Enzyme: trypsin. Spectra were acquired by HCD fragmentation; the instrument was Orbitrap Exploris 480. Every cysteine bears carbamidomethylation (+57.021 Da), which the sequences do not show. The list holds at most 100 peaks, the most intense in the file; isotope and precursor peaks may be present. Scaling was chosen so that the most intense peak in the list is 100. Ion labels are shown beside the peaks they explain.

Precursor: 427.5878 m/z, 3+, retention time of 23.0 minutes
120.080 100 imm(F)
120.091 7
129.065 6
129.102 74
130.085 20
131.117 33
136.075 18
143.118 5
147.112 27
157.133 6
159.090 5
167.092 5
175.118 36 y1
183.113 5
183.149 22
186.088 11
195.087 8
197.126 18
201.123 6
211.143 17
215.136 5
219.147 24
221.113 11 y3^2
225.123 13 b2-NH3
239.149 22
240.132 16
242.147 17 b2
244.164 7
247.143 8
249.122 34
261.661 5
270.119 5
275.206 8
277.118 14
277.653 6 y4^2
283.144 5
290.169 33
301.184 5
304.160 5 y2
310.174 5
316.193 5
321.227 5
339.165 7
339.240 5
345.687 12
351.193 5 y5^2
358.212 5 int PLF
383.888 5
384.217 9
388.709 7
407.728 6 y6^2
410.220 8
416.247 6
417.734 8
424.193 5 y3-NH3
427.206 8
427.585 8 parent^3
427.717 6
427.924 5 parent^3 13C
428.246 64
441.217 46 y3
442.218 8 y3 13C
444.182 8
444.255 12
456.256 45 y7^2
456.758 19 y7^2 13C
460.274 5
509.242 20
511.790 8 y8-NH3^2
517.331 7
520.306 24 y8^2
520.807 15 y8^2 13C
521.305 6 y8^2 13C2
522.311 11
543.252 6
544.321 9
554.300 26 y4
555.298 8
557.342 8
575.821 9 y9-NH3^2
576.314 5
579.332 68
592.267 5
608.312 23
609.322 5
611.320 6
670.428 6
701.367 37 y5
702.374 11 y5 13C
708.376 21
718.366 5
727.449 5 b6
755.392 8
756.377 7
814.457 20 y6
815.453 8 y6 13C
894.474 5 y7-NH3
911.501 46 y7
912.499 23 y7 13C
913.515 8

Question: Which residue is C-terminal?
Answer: Arginine (R)

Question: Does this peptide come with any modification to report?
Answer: No, none to report.

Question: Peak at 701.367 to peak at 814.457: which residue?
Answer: A gap of 113.090 fits leucine or isoleucine (L/I), residue mass 113.084.

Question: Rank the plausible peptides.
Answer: {"LQKPLFIHER": "confident, 99%"}

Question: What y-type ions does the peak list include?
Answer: y1, y2, y3, y4, y5, y6, y7 and y8.